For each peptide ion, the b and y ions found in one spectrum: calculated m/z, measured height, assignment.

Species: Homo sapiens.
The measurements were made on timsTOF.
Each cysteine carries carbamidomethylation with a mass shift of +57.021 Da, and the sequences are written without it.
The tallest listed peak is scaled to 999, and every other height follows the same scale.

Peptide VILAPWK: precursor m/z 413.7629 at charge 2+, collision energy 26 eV
213.1598=482 "b2"
333.1921=394 "y2"
430.2449=708 "y3"
501.2820=111 "y4"
614.3661=999 "y5"
680.4130=161 "b6"
727.4501=352 "y6"

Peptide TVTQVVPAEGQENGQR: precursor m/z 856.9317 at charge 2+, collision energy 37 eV
360.1990=454 "y3"
430.2296=594 "b4"
474.2419=444 "y4"
529.2980=999 "b5"
603.2845=352 "y5"
628.3665=594 "b6"
725.4192=357 "b7"
788.3646=203 "y7"
796.4564=352 "b8"
917.4072=352 "y8"
925.4989=140 "b9"
1085.4971=748 "y10"
1184.5654=608 "y11"
1283.6339=459 "y12"

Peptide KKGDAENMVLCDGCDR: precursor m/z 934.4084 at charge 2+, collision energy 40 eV
507.1980=378 "y4"
622.2250=797 "y5"
874.4088=263 "b8"
895.3397=756 "y7"
973.4772=385 "b9"
994.4081=999 "y8"
1361.6188=297 "b12"